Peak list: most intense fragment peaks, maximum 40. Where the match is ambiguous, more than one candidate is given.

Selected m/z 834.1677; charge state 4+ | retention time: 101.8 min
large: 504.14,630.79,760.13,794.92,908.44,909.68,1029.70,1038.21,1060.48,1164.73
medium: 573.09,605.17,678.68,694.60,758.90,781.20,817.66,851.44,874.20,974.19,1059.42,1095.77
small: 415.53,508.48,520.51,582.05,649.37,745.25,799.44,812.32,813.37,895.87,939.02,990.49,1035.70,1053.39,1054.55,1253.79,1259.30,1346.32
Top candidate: (tmt)-GRAEGEWEDQEALDYFSDK(tmt)ESGK(tmt)
Chance of being right: 99%
Elemental formula: C137[13C]12H224N33[15N]3O50
Precursor mass error: +0.3 ppm
Bonds covered: 14 of 22
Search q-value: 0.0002
Protein: Bcl-2-associated transcription factor 1 (BCLAF1, Q9NYF8)
Residues: 369-391
Organism: Homo sapiens
Observed mass: 3332.642 Da
Fragment ions:
* 520.51 = y(3)
* 649.37 = y(4)
* 504.14 = y(5)++
* 605.17 = y(7)++
* 678.68 = y(8)++
* 760.13 = y(9)++
* 817.66 = y(10)++
* 874.20 = y(11)++
* 909.68 = y(12)++
* 974.19 = y(13)++
* 1038.21 = y(14)++
* 1095.77 = y(15)++
* 1346.32 = y(19)++
* 508.48 = b(7)++
* 573.09 = b(8)++
* 630.79 = b(9)++
* 694.60 = b(10)++
* 758.90 = b(11)++
* 908.44 = b(14)++
* 1164.73 = b(18)++
* 895.87 = b(19)+++
* 939.02 = b(20)+++
* 812.32 = b(6)-NH3
* 1054.55 = b(16)-H2O++

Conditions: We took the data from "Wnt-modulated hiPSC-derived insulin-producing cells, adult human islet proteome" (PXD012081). Sampled organism(s): Homo sapiens. Sample conditions: run type: fraction series; material: hiPSC-derived pancreatic endocrine cells and adult pancreatic islets (mixed in TMT pool); extract: basic pH reversed-phase peptide fraction. For digestion, trypsin was used. The measurements used Orbitrap Fusion as the mass spectrometer and CID for fragmentation. The fragment scans are low resolution (about ±0.5 m/z).